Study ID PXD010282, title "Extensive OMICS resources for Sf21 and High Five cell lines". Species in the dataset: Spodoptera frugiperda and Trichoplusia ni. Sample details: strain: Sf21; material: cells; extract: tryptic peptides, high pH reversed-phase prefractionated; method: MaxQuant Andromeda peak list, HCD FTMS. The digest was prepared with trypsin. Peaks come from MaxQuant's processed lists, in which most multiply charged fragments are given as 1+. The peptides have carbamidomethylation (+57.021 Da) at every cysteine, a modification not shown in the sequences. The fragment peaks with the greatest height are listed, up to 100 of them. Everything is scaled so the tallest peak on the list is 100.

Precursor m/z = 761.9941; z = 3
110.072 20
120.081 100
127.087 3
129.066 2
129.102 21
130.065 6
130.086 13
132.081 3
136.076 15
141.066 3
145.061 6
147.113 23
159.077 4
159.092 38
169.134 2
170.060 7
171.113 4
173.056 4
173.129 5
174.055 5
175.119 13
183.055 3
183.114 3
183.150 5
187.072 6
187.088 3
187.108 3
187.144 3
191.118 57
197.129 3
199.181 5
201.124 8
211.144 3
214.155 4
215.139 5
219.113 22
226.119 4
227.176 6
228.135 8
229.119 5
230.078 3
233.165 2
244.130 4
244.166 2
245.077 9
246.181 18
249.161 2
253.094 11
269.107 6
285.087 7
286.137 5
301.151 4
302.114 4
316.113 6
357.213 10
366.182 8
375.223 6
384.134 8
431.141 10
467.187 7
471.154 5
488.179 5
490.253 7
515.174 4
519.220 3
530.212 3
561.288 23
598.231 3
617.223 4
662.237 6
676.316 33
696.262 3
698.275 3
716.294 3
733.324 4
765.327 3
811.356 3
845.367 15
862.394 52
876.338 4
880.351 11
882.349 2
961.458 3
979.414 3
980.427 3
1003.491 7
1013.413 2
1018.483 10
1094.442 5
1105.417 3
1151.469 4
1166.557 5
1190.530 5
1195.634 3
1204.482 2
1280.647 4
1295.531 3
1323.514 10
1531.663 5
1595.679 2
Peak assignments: y1 147.113; y2 246.181; y3 375.223; y4 490.253; y5 561.288; y6 676.316; y7 862.394; y8 961.458; y9 1018.483; y11 1190.530; b2 219.113; b3 366.182; b6 765.327; b7 880.351; b8 979.414; b9 1094.442; b10 1151.469; b12 1323.514; y1-H2O 129.102; y1-NH3 130.086; y3-H2O 357.213; y7-NH3 845.367; a2 191.118; int(DG-CO) 145.061; int(DA-CO) 159.077; int(DG) 173.056; int(DA) 187.072; int(EV-CO) 201.124; int(EV) 229.119; int(GN[+0.9840]G) 230.078; int(DE) 245.077; int(HD) 253.094; int(MH) 269.107; int(WD) 302.114; int(ADE) 316.113; int(MHD) 384.134; int(DADE) 431.141; int(HDVD) 467.187; int(WDAD) 488.179; int(MMHD) 515.174; imm. H 110.072; imm. F 120.081; imm. W 159.092
Best match: AFFMMHDVDGN[+0.9840]GVWDADEVK (very high)
Error: -0.3 ppm
Matched intensity: 73%
Cleavages seen: 16 of 19
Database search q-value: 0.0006
Order taken from the database: A1-F2, M4-H6